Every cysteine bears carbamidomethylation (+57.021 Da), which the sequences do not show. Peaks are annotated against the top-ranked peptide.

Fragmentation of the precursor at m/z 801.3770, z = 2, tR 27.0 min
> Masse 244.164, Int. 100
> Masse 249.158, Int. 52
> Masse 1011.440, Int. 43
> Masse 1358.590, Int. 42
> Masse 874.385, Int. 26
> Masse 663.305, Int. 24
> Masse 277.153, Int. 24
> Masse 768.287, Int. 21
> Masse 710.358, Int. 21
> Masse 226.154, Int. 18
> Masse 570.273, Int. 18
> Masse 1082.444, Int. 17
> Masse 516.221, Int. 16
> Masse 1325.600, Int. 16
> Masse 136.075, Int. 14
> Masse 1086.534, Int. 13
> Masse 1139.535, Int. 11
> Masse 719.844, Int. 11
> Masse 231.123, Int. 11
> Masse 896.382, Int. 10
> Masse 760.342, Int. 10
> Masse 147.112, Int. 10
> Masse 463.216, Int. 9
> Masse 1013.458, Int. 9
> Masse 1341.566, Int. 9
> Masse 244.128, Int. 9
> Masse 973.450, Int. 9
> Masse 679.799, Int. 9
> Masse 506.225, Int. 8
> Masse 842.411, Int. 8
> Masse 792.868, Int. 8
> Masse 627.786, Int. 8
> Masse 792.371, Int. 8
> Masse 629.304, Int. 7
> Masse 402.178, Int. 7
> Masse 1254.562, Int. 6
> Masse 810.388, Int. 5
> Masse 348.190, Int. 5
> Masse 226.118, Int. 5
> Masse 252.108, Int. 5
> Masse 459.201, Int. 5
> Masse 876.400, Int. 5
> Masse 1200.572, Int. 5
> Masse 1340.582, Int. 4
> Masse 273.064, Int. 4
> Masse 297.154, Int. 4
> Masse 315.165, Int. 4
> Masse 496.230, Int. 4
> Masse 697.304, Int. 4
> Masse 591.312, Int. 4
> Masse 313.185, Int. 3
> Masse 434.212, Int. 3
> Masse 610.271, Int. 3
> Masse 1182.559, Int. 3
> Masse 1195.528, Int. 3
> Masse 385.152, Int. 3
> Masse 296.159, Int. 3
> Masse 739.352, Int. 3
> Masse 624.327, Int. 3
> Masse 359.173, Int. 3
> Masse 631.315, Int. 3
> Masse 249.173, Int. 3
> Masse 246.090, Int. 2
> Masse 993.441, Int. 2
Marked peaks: -
Sequence: no confident match
Precursor neutral mass: 1600.739 Da

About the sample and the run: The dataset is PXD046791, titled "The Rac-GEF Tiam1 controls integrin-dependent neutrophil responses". The sample material stems from Mus musculus. Conditions of this sample: material: neutrophils; treatment: fMLP; bait GST-Rac1-G15A; extract: GST-Rac1-G15A pull-down, high-pH reversed-phase fractions. Proteins were cut into peptides with trypsin. Instrument: Orbitrap Fusion Lumos (fragmentation by HCD).